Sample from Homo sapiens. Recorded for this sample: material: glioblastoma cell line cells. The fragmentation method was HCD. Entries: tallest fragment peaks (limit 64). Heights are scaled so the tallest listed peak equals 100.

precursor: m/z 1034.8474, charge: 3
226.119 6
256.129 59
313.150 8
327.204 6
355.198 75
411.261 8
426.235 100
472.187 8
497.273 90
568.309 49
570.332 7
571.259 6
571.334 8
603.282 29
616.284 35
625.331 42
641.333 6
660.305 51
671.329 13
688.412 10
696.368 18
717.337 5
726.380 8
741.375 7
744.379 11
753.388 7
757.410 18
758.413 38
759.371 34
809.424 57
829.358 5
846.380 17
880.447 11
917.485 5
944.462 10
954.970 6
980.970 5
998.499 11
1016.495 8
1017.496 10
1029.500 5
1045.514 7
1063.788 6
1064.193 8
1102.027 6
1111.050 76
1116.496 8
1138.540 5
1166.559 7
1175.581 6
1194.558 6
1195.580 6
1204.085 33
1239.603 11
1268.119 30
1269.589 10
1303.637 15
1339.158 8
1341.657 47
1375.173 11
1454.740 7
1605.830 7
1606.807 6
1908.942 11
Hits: {"[Acetyl]-AAAVAAAGAGEPQSPDELLPKGDAEKPEEEL": "99%"}
Modifications: acetylation on the N-terminus | Share of listed intensity explained: 65% | Source protein: Mitochondrial import receptor subunit TOM22 homolog (TOMM22, Q9NS69) | Residues: 2-32 | Precursor neutral mass: 3101.520 Da | Order not fixed by the main ion series: A1-A3, P12-Q13, P15-L18, P20-K21, G22-D23, A24-E25, P27-L31
Matched peaks: y5 (616.28), y6 (744.38), y8 (944.46), y10 (1116.50), y12 (1341.66), y12++ (671.33), y13 (1454.74), y17 (1908.94), y17++ (954.97), y18++ (998.50), y20++ (1111.05), y21++ (1175.58), y22++ (1204.09), y23++ (1239.60), y24++ (1268.12), y25++ (1303.64), y26++ (1339.16), b3 (256.13), b4 (355.20), b5 (426.24), b6 (497.27), b7 (568.31), b8 (625.33), b9 (696.37), b10 (753.39), y21-H2O++ (1166.56), y22-NH3++ (1195.58), a4 (327.20), int PQ (226.12), int PQS (313.15)